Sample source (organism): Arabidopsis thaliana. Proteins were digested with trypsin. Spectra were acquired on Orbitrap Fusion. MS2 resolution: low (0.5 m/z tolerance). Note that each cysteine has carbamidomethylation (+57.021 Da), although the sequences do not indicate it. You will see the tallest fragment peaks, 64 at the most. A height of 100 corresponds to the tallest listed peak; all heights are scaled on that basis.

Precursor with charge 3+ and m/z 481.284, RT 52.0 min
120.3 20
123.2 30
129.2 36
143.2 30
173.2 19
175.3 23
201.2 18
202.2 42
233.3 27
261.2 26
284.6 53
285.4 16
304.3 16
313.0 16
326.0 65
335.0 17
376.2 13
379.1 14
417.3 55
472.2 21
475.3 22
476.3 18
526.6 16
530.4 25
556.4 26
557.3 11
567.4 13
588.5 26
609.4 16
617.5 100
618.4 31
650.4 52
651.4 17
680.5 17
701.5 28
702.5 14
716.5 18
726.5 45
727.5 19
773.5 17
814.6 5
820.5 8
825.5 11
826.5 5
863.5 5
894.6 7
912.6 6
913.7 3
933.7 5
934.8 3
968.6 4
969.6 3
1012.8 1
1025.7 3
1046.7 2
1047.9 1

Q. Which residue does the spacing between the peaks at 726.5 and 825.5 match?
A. Taking the difference yields 99.0, in agreement with valine (V), residue mass 99.1.

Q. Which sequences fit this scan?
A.
- KALEGGLGVSLLER, probability 99%

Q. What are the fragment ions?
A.
  175.3 y1 +R
  304.3 y2 +E
  417.3 y3 +L
  530.4 y4 +L
  617.5 y5 +S
  716.5 y6 +V
  773.5 y7 +G
  472.2 y9^2 +GL
  556.4 b6
  726.5 b8 +LG
  825.5 b9 +V
  912.6 b10 +S
  1025.7 b11 +L
  894.6 b10-H2O
  475.3 precursor-H2O^3
  557.3 b6 isotope
  618.4 y5 isotope
  727.5 b8 isotope
  826.5 b9 isotope
  913.7 b10 isotope

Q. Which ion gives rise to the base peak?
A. m/z 617.5 is labelled y5, which refers to the last 5 residues (SLLER), charge 1+.

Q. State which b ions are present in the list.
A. b6, b8, b9, b10 and b11.

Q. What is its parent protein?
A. Helicase ATP-binding domain-containing protein (AXX17_At5g33380, A0A178UJD5), residues 705 to 718 (shared; other genes: 4).

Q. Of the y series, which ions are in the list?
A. y1, y2, y3, y4, y5, y6, y7 and y9.